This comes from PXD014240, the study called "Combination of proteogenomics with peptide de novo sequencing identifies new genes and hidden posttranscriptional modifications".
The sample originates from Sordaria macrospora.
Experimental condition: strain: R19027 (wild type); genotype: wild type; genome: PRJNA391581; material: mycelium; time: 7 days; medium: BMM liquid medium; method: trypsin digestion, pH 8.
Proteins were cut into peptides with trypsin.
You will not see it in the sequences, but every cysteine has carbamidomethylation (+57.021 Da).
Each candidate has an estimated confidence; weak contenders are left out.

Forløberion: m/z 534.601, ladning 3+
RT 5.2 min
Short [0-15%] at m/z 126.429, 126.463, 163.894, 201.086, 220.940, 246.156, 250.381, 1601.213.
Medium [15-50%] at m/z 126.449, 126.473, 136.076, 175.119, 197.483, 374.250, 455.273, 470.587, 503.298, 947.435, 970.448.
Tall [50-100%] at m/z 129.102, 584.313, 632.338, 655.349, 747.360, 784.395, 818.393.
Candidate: ARNLEAEADEEKAR
Posterior probability: 99%
Molecular formula: C64H108N22O26
Calculated monoisotopic mass: 1600.7805 Da
Bond coverage: 10 of 13
From protein: Ankyrin repeat protein (SMACR_04900, A0A8S8ZRJ0)
Residues: 77-90
Interpreted peaks:
| m/z | ion |
|---|---|
| 175.12 | y1 |
| 246.16 | y2 |
| 374.25 | y3 |
| 503.30 | y4 |
| 632.34 | y5 |
| 747.36 | y6 |
| 818.39 | y7 |
| 947.44 | y8 |
| 455.27 | b4 |
| 584.31 | b5 |
| 655.35 | b6 |
| 784.40 | b7 |
| 970.45 | b9 |
| 201.09 | EA internal |